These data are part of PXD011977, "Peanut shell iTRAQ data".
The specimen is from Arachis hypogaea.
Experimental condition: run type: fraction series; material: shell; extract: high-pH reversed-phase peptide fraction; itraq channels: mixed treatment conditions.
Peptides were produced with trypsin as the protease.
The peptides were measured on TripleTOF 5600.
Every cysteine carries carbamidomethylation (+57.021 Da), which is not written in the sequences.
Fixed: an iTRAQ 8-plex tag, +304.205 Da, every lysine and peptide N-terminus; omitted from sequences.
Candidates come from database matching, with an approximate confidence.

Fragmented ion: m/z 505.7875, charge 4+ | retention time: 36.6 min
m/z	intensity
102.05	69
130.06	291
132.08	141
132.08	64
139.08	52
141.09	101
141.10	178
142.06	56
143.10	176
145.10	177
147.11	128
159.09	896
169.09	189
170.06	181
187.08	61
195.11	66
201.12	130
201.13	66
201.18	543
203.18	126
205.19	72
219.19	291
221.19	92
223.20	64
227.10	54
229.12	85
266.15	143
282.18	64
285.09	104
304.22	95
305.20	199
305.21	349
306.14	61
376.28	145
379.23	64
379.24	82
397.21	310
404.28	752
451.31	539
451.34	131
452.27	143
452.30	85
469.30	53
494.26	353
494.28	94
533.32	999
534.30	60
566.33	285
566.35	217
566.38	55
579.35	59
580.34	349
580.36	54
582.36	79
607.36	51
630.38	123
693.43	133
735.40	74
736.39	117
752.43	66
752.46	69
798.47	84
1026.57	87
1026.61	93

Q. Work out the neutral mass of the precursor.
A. First m/z − 1.00728, then × 4: 2019.121 Da.

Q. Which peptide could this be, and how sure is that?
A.
  VEPPALDLEWDK (prob. 99%)

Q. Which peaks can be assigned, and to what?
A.
ion	m/z
imm(W)	159.09
internal-PPA	266.15
a1	376.28
internal-PALD	397.21
b1	404.28
y1	451.31
internal-PPALD	494.26
b2	533.32
y2	566.35
b3	630.38
y3-NH3	735.40
y3	752.43
b5	798.47
b7	1026.57

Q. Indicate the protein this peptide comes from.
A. Uncharacterized protein (Ahy_B06g081343, A0A444YKS3), residues 226 to 237; the same sequence is also encoded elsewhere (other genes: 1).

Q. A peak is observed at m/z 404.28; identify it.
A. Assignment for m/z 404.28: b1, i.e. the first residue (V), charge 1+.

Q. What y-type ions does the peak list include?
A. y1, y2 and y3.